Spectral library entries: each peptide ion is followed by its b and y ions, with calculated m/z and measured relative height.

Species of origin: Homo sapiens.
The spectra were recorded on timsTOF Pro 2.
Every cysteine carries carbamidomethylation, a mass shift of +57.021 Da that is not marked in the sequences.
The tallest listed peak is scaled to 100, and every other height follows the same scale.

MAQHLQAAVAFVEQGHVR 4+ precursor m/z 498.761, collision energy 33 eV
411.246 [81.7] y3+
468.268 [100.0] y4+
581.286 [70.8] b5+
596.326 [81.7] y5+
709.345 [90.2] b6+
725.369 [63.4] y6+
780.382 [42.7] b7+
824.437 [87.8] y7+
851.419 [73.2] b8+
971.506 [68.3] y8+
1021.525 [54.9] b10+
1042.543 [35.4] y9+

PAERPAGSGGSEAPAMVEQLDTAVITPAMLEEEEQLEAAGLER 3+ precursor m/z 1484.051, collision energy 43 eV
545.304 [48.1] y5+
745.384 [54.4] y7+
967.459 [81.0] b11+
1112.021 [100.0] b23++
1218.097 [63.3] b25++

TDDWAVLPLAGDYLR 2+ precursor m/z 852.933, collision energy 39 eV
217.082 [93.1] b2+
589.225 [100.0] b5+
623.315 [51.7] y5+
688.294 [25.3] b6+
801.378 [60.9] b7+
904.489 [52.9] y8+
1116.641 [65.5] y10+

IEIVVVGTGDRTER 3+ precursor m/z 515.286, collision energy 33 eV
243.134 [100.0] b2+
304.162 [68.2] y2+
356.218 [37.8] b3+
405.209 [79.2] y3+
446.218 [73.3] y8++
455.286 [58.5] b4+
495.752 [57.0] y9++
545.286 [83.7] y10++
594.820 [62.9] y11++
651.362 [66.7] y12++
685.370 [48.9] b13++
715.884 [71.1] y13++
834.406 [44.4] y7+
891.428 [29.6] y8+
990.496 [28.9] y9+
1089.565 [31.9] y10+

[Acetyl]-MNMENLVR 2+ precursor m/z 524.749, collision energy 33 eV
387.271 [38.5] y3+
419.142 [58.4] b3+
501.314 [100.0] y4+
548.184 [19.3] b4+
630.357 [15.1] y5+
662.227 [41.6] b5+

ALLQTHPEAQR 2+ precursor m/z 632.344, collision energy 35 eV
374.215 [26.8] y3+
426.271 [47.8] b4+
503.257 [21.0] y4+
527.319 [21.5] b5+
600.310 [100.0] y5+
664.378 [16.6] b6+
737.369 [76.6] y6+
838.417 [31.7] y7+
890.473 [15.6] b8+
966.475 [48.8] y8+
1079.559 [11.7] y9+

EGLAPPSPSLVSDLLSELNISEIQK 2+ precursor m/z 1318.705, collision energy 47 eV
371.193 [66.7] b4+
517.298 [43.4] y4+
604.330 [49.5] y5+
652.330 [66.7] b7+
831.457 [100.0] y7+
1135.599 [70.7] b12+